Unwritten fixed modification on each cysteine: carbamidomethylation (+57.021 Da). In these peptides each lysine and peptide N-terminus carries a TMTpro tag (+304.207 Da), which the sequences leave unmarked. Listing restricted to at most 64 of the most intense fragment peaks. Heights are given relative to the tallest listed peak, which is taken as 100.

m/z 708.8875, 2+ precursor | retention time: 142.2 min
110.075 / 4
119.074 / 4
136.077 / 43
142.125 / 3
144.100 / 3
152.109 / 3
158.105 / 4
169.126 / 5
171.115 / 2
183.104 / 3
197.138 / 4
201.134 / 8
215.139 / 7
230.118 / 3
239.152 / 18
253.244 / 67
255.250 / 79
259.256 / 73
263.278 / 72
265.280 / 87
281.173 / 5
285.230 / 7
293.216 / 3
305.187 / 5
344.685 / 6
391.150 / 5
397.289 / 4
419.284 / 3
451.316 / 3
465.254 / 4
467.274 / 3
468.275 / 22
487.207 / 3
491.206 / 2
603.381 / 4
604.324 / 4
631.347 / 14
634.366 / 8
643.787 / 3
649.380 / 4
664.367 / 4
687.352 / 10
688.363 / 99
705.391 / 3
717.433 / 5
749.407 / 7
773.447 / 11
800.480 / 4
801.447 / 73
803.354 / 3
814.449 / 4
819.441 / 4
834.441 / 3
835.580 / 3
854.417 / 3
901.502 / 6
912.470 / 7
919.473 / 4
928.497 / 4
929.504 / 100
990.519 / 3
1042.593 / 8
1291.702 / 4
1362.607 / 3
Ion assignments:
b1+ 468.275
b2+ 631.347
b3+ 688.363
b4+ 801.447
b5+ 929.504
b6+ 1042.593
b5-NH3+ 912.470
a4+ 773.447
immonium Y 136.077
Possible sequences:
* YYGLQILEN [90%]
Mods: only the fixed ones
Elemental formula: C60[13C]7H102N12[15N]2O19
Theoretical neutral mass: 1415.7621 Da
Precursor mass error: -1.2 ppm
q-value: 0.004
Precursor neutral mass: 1415.760 Da
Termini: one end was not made by the enzyme
Order not shown by the fragments: L7-N9

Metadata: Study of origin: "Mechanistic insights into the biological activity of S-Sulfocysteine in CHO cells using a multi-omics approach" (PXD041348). The analysed material came from Cricetulus griseus. Sample details: run type: fraction series; strain: CHO-K1 GS; material: cells; extract: tryptic peptides, high pH reversed-phase fraction; fraction: fraction 2. For digestion, trypsin was used. Measurements were performed with timsTOF Pro as the instrument.